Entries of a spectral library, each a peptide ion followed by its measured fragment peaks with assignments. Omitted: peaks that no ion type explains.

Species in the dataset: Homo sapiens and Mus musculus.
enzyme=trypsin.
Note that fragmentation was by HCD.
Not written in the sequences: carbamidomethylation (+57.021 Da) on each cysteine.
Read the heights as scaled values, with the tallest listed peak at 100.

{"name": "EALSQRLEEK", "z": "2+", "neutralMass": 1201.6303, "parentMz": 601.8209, "mzs": [1056.531,1038.513,1002.554,984.548,927.486,909.476,899.486,889.474,872.450,802.441,784.434,685.358,674.376,667.346,592.815,537.301,518.281,501.781,405.197,387.188,383.194,314.168,296.161,276.154,258.143,201.123,201.086,185.128,183.076,173.091,147.112,130.086,129.102], "intensities": [33,15,46,6,48,22,15,85,14,18,8,5,10,7,100,29,5,35,7,7,5,5,5,29,31,6,42,6,17,41,41,25,52], "ann": ["b9","b9-H2O","y8","y8-H2O","b8","b8-H2O","a8","y7","y7-NH3","y6","y6-H2O","b6","y5","b6-H2O","precursor-H2O(2+)","y9(2+)","y4","y8(2+)","y3","y3-H2O","b4-H2O","b3","b3-H2O","y2","y2-H2O","internal LS","b2","internal AL","b2-H2O","a2","y1","y1-NH3","y1-H2O"]}
Reliability: 99%

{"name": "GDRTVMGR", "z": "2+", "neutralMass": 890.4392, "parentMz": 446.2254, "mzs": [717.334,702.367,689.337,660.314,563.297,545.284,529.270,501.281,462.247,437.714,437.219,430.201,413.177,363.181,360.202,357.222,351.689,346.155,329.156,312.129,232.140,215.114,201.123,175.119,173.056,158.092,145.061,112.087], "intensities": [21,12,6,25,55,7,15,9,25,15,17,5,5,26,100,8,16,8,13,6,16,15,6,70,15,27,6,19], "ann": ["b7","y6-NH3","a7","b6","y5","y5-H2O","b5","a5","y4","precursor-NH3(2+)","precursor-H2O(2+)","b4","b4-NH3","y3","y6(2+)","internal RTV","y6-NH3(2+)","y3-NH3","b3","b3-NH3","y2","y2-NH3","internal TV","y1","b2","y1-NH3","a2","R-NH3 immonium"]}
Reliability: 99%

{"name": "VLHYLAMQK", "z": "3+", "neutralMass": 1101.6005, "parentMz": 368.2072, "mzs": [753.395,626.367,590.335,513.280,502.272,477.247,445.730,414.214,406.212,350.219,348.192,275.171,258.143,257.161,185.165,147.113,136.075,130.086,129.102,110.071], "intensities": [55,6,16,9,14,35,47,32,25,39,10,23,36,25,9,65,69,57,100,76], "ann": ["y6","b5","y5","b4","y8(2+)","y4","y7(2+)","internal LHY","y3","b3","internal YLA","y2","y2-NH3","y2-H2O","a2","y1","Y immonium","y1-NH3","y1-H2O","H immonium"]}
Reliability: 99%